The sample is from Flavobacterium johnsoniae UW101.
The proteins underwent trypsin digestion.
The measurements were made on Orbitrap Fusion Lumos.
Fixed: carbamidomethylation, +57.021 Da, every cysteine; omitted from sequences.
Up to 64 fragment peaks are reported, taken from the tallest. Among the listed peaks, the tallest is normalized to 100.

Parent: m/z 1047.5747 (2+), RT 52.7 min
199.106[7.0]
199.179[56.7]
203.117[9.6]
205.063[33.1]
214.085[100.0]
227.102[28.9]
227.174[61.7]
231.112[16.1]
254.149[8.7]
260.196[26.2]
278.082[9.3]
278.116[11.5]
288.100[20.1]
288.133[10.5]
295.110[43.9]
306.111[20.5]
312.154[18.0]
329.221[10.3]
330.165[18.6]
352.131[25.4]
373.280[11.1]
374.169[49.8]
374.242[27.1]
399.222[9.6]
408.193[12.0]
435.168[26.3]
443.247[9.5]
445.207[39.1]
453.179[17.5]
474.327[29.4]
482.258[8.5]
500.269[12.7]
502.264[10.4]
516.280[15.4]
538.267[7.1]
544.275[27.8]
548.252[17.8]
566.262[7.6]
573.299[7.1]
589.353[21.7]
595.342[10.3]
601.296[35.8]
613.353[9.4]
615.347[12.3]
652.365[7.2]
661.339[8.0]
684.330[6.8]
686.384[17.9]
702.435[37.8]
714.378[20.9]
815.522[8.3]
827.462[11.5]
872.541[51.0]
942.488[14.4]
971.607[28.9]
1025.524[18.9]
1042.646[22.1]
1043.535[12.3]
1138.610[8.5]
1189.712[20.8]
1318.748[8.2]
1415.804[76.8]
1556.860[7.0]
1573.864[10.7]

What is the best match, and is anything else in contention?
IIFM[Oxidation]GTPEFAVGILDTIIK (prob. 0.99)

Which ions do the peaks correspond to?
m/z 1415.80: y13
m/z 227.17: b2
m/z 199.18: a2
m/z 872.54: y8
m/z 374.17: internal-PEF
m/z 445.21: internal-PEFA
m/z 702.44: y6
m/z 601.30: internal-PEFAVG
m/z 474.33: y4
m/z 971.61: y9
m/z 544.28: internal-PEFAV
m/z 374.24: b3
m/z 260.20: y2
m/z 352.13: internal-FM[Oxidation]G
m/z 1042.65: y10
m/z 589.35: y5
m/z 1189.71: y11
m/z 306.11: internal-M[Oxidation]GT
m/z 288.10: internal-M[Oxidation]GT-H2O
m/z 330.17: internal-LDT
m/z 312.15: internal-LDT-H2O
m/z 453.18: internal-FM[Oxidation]GT
m/z 615.35: b6-CH4SO
m/z 408.19: internal-IFM[Oxidation]
m/z 373.28: y3
m/z 1573.86: y15
m/z 399.22: internal-GILD
m/z 443.25: internal-ILDT
m/z 815.52: y7
m/z 1318.75: y12
m/z 661.34: b6-H2O
m/z 1556.86: y15-NH3

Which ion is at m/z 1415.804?
At m/z 1415.804: y13, corresponding to the last 13 residues (PEFAVGILDTIIK), charge 1+.

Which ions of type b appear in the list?
b2 and b3.

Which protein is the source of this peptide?
Methionyl-tRNA formyltransferase (fmt, A5FNN7), residues 6 to 24.